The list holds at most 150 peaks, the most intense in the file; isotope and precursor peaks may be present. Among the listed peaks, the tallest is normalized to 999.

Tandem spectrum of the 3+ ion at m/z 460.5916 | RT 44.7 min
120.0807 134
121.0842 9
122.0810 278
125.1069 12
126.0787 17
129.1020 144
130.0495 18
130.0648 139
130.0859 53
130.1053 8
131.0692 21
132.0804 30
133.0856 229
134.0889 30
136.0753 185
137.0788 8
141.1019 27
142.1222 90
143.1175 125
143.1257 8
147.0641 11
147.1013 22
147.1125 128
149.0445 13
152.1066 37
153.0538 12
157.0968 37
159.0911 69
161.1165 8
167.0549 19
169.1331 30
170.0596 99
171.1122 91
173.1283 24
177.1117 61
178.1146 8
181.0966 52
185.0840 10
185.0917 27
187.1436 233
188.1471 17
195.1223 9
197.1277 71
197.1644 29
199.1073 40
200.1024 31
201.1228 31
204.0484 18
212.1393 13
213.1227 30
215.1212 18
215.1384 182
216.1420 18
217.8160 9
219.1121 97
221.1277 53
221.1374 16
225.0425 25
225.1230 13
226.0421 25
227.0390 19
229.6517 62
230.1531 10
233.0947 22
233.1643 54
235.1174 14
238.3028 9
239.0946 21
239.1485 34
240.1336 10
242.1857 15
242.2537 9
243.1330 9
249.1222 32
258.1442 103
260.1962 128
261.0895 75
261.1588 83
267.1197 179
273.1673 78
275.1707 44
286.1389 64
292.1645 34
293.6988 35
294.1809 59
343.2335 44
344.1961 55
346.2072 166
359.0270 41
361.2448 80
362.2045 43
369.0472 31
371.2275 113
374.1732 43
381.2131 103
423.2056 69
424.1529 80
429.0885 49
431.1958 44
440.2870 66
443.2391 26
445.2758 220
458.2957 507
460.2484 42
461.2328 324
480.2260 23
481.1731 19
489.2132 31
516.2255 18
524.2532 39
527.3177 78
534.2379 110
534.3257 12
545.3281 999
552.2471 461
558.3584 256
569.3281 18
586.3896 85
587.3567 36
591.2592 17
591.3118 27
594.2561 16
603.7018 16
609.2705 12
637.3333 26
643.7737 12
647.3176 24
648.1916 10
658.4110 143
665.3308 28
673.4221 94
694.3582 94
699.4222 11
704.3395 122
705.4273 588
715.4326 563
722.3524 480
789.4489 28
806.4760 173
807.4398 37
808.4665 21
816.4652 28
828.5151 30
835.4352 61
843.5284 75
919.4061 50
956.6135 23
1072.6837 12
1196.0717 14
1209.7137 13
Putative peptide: KYMELGISPTIK - secure, 99%
Chemical formula: C63H106N14O18S; Theoretical neutral mass: 1378.7530 Da; Mass error: -0.0 ppm; Explained intensity: 55%; Bond coverage: 10 of 11; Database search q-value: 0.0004; Protein match: Inactive serine protease 35 (PRSS35, Q8N3Z0); Residues: 289-300; Taxon: Homo sapiens
Fragment annotation: 545.3281 y5, 715.4326 y7, 458.2957 y4, 722.3524 b6, 552.2471 b4, 187.1436 int. TI-CO, 136.0753 imm. Y, 215.1384 int. TI, 129.1020 y1-H2O, 658.4110 y6, 147.1125 y1, 260.1962 y2, 143.1175 int. LG-CO, 704.3395 b6-H2O, 371.2275 int. LGIS, 534.2379 b4-H2O, 258.1442 int. GIS, 694.3582 a6, 171.1122 int. LG, 361.2448 y3, 424.1529 int. YME, 273.1673 y5++, 527.3177 y5-H2O, 261.0895 int. ME, 197.1277 int. TI-H2O, 423.2056 b3, 440.2870 y4-H2O, 286.1389 int. SPT, 229.6517 y4++, 835.4352 b7, 130.0859 y1-NH3, 181.0966 int. PT-H2O, 343.2335 y3-H2O, 431.1958 int. MELG, 374.1732 int. MEL, 199.1073 int. PT, 524.2532 a4, 807.4398 a7, 157.0968 int. SP-CO, 292.1645 b2, 201.1228 int. IS, 828.5151 y8, 665.3308 b5, 185.0917 int. SP, 637.3333 a5, 647.3176 b5-H2O, 173.1283 int. IS-CO, 233.0947 int. ME-CO, 216.1420 int. TI 13C, 188.1471 int. TI-CO 13C, 221.1374 y4-NH3++, 242.1857 y2-H2O, 225.1230 int. EL-H2O, 240.1336 int. GIS-H2O, 230.1531 y4++ 13C, 243.1330 int. EL, 137.0788 imm. Y 13C

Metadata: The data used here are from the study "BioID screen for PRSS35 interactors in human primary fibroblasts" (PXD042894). Species: Homo sapiens. The sample: strain: primary fibroblasts; material: cells; genotype: doxycycline-inducible PRSS35-BirA-HA; treatment: doxycycline + biotin; dose: 20 ng/ml doxycycline, 50 uM biotin; time: 16 h pre-treatment then 24 h with biotin; extract: streptavidin pull-down of biotinylated proteins. Digestion of the proteins employed trypsin. MS/MS acquired on Q Exactive HF.